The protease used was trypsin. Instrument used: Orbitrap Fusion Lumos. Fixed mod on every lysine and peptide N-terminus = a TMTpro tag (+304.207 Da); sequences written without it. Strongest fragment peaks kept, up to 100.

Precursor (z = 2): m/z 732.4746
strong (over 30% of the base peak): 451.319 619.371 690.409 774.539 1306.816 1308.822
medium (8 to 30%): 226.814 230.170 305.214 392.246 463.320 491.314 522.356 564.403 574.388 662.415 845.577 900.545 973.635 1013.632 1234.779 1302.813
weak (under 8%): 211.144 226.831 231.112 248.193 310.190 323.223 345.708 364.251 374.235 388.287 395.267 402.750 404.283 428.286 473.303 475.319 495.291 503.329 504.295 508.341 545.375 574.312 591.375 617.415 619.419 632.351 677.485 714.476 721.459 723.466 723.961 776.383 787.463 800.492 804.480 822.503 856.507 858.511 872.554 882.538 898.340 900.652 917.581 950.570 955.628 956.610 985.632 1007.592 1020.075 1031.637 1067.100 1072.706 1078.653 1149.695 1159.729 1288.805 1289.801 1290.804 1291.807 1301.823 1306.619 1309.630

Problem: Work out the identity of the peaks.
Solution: 451.319 = y1+ +K | 564.403 = y2+ +L | 677.485 = y3+ +L | 774.539 = y4+ +P | 845.577 = y5+ +A | 973.635 = y6+ +Q | 1072.706 = y7+ +V | 392.246 = b1+ +S | 491.314 = b2+ +V | 619.371 = b3+ +Q | 690.409 = b4+ +A | 787.463 = b5+ +P | 900.545 = b6+ +L | 1013.632 = b7+ +L | 956.610 = y6-NH3+ | 473.303 = b2-H2O+ | 882.538 = b6-H2O+ | 364.251 = a1+ | 463.320 = a2+ | 591.375 = a3+ | 662.415 = a4+ | 872.554 = a6+ | 985.632 = a7+ | 723.466 = prec-H2O++ | 723.961 = prec-NH3++ | 211.144 = PL internal | 395.267 = APLL internal | 305.214 = tag ion

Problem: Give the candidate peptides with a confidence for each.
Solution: SVQAPLLK [0.99]

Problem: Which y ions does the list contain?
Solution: y1, y2, y3, y4, y5, y6 and y7.

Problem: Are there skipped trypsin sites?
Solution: No missed sites.